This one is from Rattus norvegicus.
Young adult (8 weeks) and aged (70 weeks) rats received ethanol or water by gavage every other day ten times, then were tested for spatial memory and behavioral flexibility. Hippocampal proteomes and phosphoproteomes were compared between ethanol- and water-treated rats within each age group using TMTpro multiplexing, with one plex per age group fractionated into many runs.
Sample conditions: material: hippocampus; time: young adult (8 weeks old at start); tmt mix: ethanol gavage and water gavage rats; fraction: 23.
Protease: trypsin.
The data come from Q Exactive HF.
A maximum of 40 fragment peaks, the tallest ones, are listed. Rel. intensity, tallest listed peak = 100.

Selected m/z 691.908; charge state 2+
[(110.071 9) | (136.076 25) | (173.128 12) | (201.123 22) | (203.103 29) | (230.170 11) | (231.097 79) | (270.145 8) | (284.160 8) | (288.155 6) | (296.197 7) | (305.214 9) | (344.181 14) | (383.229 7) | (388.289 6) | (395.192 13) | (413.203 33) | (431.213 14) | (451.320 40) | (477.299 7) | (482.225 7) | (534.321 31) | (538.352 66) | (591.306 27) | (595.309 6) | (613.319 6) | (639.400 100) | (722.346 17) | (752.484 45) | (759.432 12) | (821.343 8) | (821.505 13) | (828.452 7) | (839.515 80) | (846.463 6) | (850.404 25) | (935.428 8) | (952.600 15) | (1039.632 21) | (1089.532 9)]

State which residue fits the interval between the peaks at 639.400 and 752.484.
The residue matching the gap of 113.084 is leucine or isoleucine (L/I), residue mass 113.084.

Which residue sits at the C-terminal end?
Lysine [K].

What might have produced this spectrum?
TEISLSLTSK[TMTpro] - confident

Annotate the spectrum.
639.400 [y3] | 839.515 [y5] | 231.097 [b2] | 538.352 [y2] | 752.484 [y4] | 451.320 [y1] | 413.203 [b4-H2O] | 203.103 [a2] | 201.123 [int IS] | 1039.632 [y7] | 952.600 [y6] | 344.181 [b3] | 431.213 [b4] | 821.505 [y5-H2O] | 173.128 [int IS-CO] | 305.214 [intact tag] | 270.145 [int SLS-H2O] | 288.155 [int SLS] | 613.319 [b6-H2O]

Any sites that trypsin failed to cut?
Zero.

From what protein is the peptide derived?
IQ motif containing GTPase activating protein 2 (Iqgap2, A0A8I6AM38), residues 1276 to 1285.